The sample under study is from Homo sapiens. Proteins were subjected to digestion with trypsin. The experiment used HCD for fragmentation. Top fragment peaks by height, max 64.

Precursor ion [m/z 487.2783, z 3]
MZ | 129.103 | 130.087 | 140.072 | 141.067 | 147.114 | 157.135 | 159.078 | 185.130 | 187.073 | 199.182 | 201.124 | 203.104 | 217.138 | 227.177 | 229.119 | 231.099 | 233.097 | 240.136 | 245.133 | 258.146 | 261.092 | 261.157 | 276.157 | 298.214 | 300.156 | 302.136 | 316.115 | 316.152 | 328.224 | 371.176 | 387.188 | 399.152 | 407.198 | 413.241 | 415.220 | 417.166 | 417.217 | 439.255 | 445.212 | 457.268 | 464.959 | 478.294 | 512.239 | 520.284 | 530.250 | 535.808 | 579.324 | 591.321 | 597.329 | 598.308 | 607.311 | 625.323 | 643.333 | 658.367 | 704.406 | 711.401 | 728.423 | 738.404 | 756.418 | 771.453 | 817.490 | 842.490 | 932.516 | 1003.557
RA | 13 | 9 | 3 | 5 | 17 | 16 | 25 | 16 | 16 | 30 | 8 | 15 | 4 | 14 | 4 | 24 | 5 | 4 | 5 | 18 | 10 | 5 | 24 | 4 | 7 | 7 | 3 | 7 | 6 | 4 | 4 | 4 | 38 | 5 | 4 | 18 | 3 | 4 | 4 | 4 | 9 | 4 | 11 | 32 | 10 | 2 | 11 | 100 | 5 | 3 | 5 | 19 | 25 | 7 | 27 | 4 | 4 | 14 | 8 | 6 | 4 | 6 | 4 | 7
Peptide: LLTEADLIALMEK
Assignment confidence: near certain, 99%
Modified residues: none; Theoretical neutral mass: 1458.8004 Da; Share of listed intensity explained: 84%; Bond coverage: 11 of 12; Taxon: Homo sapiens; Neutral mass: 1458.813 Da
Peak annotations: y1-H2O (129.103), y1-NH3 (130.087), y1 (147.114), int. IA-CO (157.135), int. AD-CO (159.078), int. IA (185.130), int. AD (187.073), a2 (199.182), int. DL-CO (201.124), int. TE-CO (203.104), int. LM-CO (217.138), b2 (227.177), int. DL (229.119), int. TE (231.099), int. ME-CO (233.097), int. LM (245.133), y2-H2O (258.146), int. ME (261.092), y2 (276.157), int. LIA (298.214), int. ADL (300.156), int. TEA (302.136), int. EAD (316.115), b3 (328.224), y3 (407.198), int. ADLI (413.241), int. LTEA (415.220), int. TEAD (417.166), b4-H2O (439.255), int. ALME (445.212), b4 (457.268), y4 (520.284), y5 (591.321), b6-H2O (625.323), b6 (643.333), y6 (704.406), a7 (728.423), b7-H2O (738.404), b7 (756.418), y7 (817.490), y8 (932.516), y9 (1003.557)